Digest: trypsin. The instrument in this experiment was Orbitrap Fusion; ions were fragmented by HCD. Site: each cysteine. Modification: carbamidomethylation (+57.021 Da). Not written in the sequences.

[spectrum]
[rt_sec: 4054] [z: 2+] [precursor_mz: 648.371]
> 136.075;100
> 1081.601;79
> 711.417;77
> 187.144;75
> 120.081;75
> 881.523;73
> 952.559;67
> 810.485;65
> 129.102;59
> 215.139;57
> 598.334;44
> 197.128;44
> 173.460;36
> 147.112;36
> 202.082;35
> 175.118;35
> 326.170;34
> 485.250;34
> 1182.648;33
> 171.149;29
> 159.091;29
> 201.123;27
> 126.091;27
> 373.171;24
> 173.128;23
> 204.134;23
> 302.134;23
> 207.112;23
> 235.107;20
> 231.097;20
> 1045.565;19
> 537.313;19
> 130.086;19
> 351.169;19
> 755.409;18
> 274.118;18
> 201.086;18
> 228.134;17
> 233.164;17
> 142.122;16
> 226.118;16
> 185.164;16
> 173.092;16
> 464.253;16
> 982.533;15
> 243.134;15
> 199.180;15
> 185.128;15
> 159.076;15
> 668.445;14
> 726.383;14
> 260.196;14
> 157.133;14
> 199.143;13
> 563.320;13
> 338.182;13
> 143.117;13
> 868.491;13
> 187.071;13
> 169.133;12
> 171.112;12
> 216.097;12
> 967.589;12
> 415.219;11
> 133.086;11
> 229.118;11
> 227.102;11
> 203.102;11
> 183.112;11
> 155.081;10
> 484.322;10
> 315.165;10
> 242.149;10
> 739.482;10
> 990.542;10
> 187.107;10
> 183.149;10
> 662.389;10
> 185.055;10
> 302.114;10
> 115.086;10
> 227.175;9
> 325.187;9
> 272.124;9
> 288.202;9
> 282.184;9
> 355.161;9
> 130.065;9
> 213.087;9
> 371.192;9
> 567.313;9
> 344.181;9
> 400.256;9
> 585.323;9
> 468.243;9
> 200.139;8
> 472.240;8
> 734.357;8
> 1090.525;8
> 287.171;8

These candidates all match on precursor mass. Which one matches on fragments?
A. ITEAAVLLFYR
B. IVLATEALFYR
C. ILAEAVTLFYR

Answer: A
The number of matched b and y ions is 14 for A, 5 for B and 6 for C.

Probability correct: 0.99
Fragment assignments: imm(F) = 120.08; imm(Y) = 136.08; int. AV-28 = 143.12; int. AV = 171.11; int. EA-28 = 173.09; y1 = 175.12; a2 = 187.14; b2-18 = 197.13; int. LL-28 = 199.18; int. EA = 201.09; int. TE-28 = 203.10; int. TE-18 = 213.09; b2 = 215.14; int. LL = 227.18; int. TE = 231.10; int. AAV = 242.15; int. EAA = 272.12; int. TEA = 302.13; b3-18 = 326.17; y2 = 338.18; b3 = 344.18; int. EAAV = 371.19; int. TEAA = 373.17; b4 = 415.22; b5-18 = 468.24; y3 = 485.25; b6-18 = 567.31; b6 = 585.32; y4 = 598.33; y5 = 711.42; y6 = 810.49; y7 = 881.52; y8 = 952.56; y9 = 1081.60; y10 = 1182.65